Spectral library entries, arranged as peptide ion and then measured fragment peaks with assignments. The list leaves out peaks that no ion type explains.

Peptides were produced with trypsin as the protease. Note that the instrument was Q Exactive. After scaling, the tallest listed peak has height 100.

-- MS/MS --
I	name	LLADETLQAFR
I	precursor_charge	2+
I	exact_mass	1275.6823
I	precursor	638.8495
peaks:
101.071 / 3.8 "Q immonium"
102.055 / 10.9 "E immonium"
120.081 / 22.5 "F immonium"
175.120 / 19.1 "y1"
199.181 / 82.1 "a2"
227.176 / 49.8 "b2"
322.185 / 4.3 "y2"
393.225 / 11.5 "y3"
521.284 / 13.8 "y4"
634.362 / 14.6 "y5"
735.411 / 19.0 "y6"
864.456 / 15.5 "y7"
979.487 / 28.9 "y8"
1050.524 / 100.0 "y9"
1163.604 / 9.6 "y10"
Probability correct: 0.99

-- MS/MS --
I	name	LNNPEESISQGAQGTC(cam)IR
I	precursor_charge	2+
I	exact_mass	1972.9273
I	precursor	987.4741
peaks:
175.119 / 6.7 "y1"
211.109 / 2.6 "b2-NH3"
212.103 / 3.8 "internal NP"
227.103 / 6.7 "internal PE"
228.135 / 25.1 "b2"
229.093 / 3.7 "internal NN"
288.206 / 3.4 "y2"
325.150 / 3.5 "b3-NH3"
342.178 / 18.7 "b3"
356.144 / 19.4 "internal PEE"
443.177 / 3.2 "internal PEES"
448.235 / 12.4 "y3"
568.276 / 4.0 "b5"
606.303 / 26.3 "y5"
680.295 / 11.8 "b6-NH3"
697.316 / 6.4 "b6"
734.364 / 23.0 "y6"
766.339 / 4.5 "b7-H2O"
767.327 / 3.5 "b7-NH3"
805.396 / 6.8 "y7"
816.889 / 40.7 "y15++"
862.422 / 65.7 "y8"
865.390 / 10.7 "y16-NH3++"
873.911 / 6.9 "y16++"
879.428 / 5.9 "b8-H2O"
990.481 / 19.7 "y9"
1077.512 / 100.0 "y10"
1190.602 / 25.9 "y11"
1277.635 / 40.1 "y12"
1406.672 / 23.8 "y13"
1632.769 / 31.7 "y15"
1633.779 / 36.3 "y15 M+1"
Probability correct: 0.99

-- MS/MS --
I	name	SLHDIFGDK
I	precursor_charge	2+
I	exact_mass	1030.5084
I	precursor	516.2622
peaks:
84.081 / 16.5 "K-NH3 immonium"
86.097 / 17.2 "L/I immonium"
88.040 / 2.2 "D immonium"
101.108 / 2.0 "K immonium"
110.072 / 44.5 "H immonium"
120.081 / 6.2 "F immonium"
129.102 / 20.1 "y1-H2O"
130.087 / 15.8 "y1-NH3"
145.061 / 2.6 "internal GD-CO"
147.113 / 25.5 "y1"
173.056 / 3.7 "internal GD"
173.129 / 57.2 "a2"
201.124 / 8.3 "b2"
229.119 / 1.5 "internal DI"
251.151 / 2.3 "internal LH"
253.093 / 15.4 "internal HD"
262.140 / 5.8 "y2"
319.162 / 12.2 "y3"
320.125 / 2.6 "internal FGD"
320.171 / 8.4 "b3-H2O"
338.183 / 15.0 "b3"
366.177 / 6.2 "internal LHD"
407.201 / 2.3 "y7-H2O++"
416.204 / 100.0 "y7++"
453.210 / 13.2 "b4"
466.230 / 13.5 "y4"
472.747 / 7.7 "y8++"
507.258 / 3.7 "prec-H2O++"
513.248 / 4.5 "internal HDIF"
538.301 / 2.2 "a5"
566.296 / 7.0 "b5"
579.315 / 12.0 "y5"
694.342 / 33.0 "y6"
713.365 / 2.9 "b6"
813.390 / 1.5 "y7-H2O"
831.401 / 31.0 "y7"
885.409 / 2.9 "b8"
Probability correct: 0.99